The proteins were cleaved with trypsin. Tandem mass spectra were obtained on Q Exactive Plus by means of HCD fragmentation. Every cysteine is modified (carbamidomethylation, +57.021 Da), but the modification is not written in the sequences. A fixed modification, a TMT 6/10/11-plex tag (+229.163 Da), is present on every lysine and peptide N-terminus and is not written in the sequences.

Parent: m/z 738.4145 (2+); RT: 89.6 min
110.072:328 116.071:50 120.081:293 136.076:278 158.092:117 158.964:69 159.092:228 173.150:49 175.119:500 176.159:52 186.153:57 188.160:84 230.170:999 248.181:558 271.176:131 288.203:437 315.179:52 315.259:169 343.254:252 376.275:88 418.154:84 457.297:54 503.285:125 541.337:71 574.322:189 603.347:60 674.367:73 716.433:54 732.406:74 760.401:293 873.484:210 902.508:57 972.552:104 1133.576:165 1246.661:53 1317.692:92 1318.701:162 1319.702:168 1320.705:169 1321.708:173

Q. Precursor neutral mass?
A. 1474.814 Da, which is the difference m/z − 1.00728 multiplied by 2.

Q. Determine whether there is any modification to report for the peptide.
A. No, there is none to report.

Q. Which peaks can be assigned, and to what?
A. 158.092 [y(1)-NH3], 159.092 [immonium W], 175.119 [y(1)], 230.170 [intact tag], 271.176 [y(2)-NH3], 288.203 [y(2)], 315.259 [a(1)], 343.254 [b(1)], 418.154 [int. CAW], 503.285 [b(2)], 574.322 [b(3)], 603.347 [y(5)], 716.433 [y(6)], 732.406 [a(4)], 760.401 [b(4)], 873.484 [b(5)], 902.508 [y(7)], 972.552 [b(6)], 1133.576 [y(9)]

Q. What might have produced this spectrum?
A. LCAWLVSELR
Estimated probability: 99%

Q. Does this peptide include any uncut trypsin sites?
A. None present.

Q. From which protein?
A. Protein FAM98A (Fam98a, Q3TJZ6), residues 45 to 54.

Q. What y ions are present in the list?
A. y1, y2, y5, y6, y7 and y9.